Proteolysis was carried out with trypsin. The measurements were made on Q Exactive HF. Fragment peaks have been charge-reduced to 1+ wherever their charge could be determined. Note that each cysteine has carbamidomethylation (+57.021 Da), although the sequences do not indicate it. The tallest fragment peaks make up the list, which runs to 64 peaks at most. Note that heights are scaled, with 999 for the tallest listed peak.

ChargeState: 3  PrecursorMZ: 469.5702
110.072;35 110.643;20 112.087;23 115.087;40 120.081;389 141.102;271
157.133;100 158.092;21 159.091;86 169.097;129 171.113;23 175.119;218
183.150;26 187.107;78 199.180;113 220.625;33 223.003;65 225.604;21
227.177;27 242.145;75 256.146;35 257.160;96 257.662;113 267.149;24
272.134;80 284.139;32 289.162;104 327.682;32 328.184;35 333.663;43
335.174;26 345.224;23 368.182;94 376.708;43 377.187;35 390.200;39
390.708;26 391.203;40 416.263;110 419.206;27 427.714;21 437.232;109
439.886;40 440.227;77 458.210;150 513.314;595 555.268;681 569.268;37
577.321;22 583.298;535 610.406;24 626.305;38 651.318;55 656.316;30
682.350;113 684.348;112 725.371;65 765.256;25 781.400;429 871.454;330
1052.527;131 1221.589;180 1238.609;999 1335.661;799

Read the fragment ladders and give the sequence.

The precursor m/z of 469.5702 at charge 3+ translates to a neutral mass of 1405.689 Da.

y ladder from the C-terminus, baseline water + proton = 19.018:
y1 175.119: +156.101 = R
y2 289.162: +114.043 = N
y4 583.298: +294.136 = possibly F + F
y5 684.348: +101.050 = T
y6 781.400: +97.052 = P
y8 1052.527: +271.127 = a gap that fits D + R (order open)
y9 1238.609: +186.082 = W
y10 1335.661: +97.052 = P
How far from the last y ion to MH+? 71.04 = A

b ions, from the N-terminus, starting at a proton (1.007):
b2 169.097: +168.090 = a gap that fits A + P (order open)
b? 626.305: +457.208 = a gap, left open

Reading, N- to C-terminus: APW[gap 271.127]PT[gap 294.136]NR (unresolved stretches are given as masses).

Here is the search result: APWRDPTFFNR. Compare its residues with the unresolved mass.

RD weighs 271.128, for the gap of 271.127.
FF weighs 294.137, for the gap of 294.136.
Calculated mass 1405.689 Da; observed 1405.689 Da.

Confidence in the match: 0.99
Matched peaks: 1238.609 = y9+; 1335.661 = y10+; 555.268 = int(PWRD); 583.298 = y4+; 781.400 = y6+; 120.081 = imm F; 141.102 = a2+; 175.119 = y1+; 1221.589 = y9-NH3+; 1052.527 = y8+; 169.097 = b2+; 684.348 = y5+; 289.162 = y2+; 159.091 = imm W; 272.134 = y2-NH3+; 391.203 = y6++; 626.305 = b5+; 256.146 = b4++; 284.139 = int(PW); 419.206 = y3-NH3+; 112.087 = imm R-NH3; 158.092 = y1-NH3+